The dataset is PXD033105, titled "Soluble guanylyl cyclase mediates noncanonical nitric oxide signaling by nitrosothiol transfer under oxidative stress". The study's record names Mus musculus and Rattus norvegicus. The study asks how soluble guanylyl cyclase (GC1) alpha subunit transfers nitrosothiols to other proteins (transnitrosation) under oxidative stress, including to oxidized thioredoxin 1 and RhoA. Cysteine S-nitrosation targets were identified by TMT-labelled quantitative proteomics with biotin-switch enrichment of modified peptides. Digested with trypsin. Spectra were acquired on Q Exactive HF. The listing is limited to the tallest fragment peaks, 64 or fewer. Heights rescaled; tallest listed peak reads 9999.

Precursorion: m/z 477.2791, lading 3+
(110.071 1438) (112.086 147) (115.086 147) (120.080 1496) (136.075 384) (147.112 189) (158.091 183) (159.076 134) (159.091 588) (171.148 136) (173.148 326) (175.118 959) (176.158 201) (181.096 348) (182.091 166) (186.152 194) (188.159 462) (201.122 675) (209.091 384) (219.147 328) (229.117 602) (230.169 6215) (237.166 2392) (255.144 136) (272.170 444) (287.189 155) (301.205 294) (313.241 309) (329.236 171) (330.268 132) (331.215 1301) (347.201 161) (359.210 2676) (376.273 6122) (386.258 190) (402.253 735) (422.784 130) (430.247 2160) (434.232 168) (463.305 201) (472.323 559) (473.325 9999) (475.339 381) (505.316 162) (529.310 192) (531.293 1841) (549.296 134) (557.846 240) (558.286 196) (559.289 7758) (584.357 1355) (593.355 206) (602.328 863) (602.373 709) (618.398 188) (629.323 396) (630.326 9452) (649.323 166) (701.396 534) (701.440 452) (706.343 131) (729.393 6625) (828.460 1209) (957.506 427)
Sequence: (tmt)-EAEAVVEPK(tmt)
Posterior probability: 0.99
Next best: none found
Calculated monoisotopic mass: 1428.8230 Da
Error: -5.3 ppm
Bonds covered: 8 of 8
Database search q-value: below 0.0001
Measured neutral mass: 1428.815 Da
Order not fixed by the main ion series: none
Fragment assignments: 201.122 (int VE-CO), 229.117 (int VE), 230.169 (tag ion), 237.166 (y2^2+), 331.215 (a1), 359.210 (b1), 376.273 (y1), 402.253 (a2), 430.247 (b2), 473.325 (y2), 531.293 (a3), 559.289 (b3), 584.357 (y3-H2O), 602.328 (a4), 602.373 (y3), 630.326 (b4), 701.396 (a5), 701.440 (y4), 729.393 (b5), 828.460 (b6), 957.506 (b7)